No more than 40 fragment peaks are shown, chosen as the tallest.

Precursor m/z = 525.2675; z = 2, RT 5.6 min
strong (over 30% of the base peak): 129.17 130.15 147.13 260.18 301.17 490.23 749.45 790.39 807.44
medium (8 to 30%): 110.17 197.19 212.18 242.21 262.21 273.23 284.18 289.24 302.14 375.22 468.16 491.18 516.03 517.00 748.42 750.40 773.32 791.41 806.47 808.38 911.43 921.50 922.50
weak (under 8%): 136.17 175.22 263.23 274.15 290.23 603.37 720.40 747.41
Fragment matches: y1-H2O+ at 129.17, immonium Y at 136.17, y1+ at 147.13, y2-H2O+ at 242.21, y2+ at 260.18, a3+ at 273.23, b3-NH3+ at 284.18, b3+ at 301.17, y3+ at 375.22, y6+ at 749.45, y6+ isotope at 750.40, b7-NH3+ at 773.32, b7+ at 790.39, b7+ isotope at 791.41, y8+ at 921.50, y8+ isotope at 922.50
Likeliest peptide: KGDPNYDIK (firm)
Calculated monoisotopic mass: 1048.5189 Da; Error: +1.4 ppm; Backbone bonds with an ion: 5 of 8; From protein: Anaerobic ribonucleoside-triphosphate reductase (nrdD, P28903); Precursor neutral mass: 1048.520 Da; Stretches of unproven order: G2-D3, P4-Y6

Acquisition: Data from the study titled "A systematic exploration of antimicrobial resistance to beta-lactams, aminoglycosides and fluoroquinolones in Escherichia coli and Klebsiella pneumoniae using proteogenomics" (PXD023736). Source species: Escherichia coli. Clinical Escherichia coli and Klebsiella pneumoniae isolates were profiled by whole genome sequencing, broth microdilution susceptibility testing and shotgun proteomics to see which antimicrobial resistance proteins can be detected by LC-MS/MS and explain resistance to beta-lactams, aminoglycosides and fluoroquinolones. Protein abundances, including porins, were compared between resistant and susceptible isolates. Experimental condition: material: cell pellet; medium: Mueller-Hinton II broth; time: overnight culture. The protease used was trypsin. Instrument: Orbitrap Fusion Lumos, HCD. Fragment tolerance: 0.5 m/z.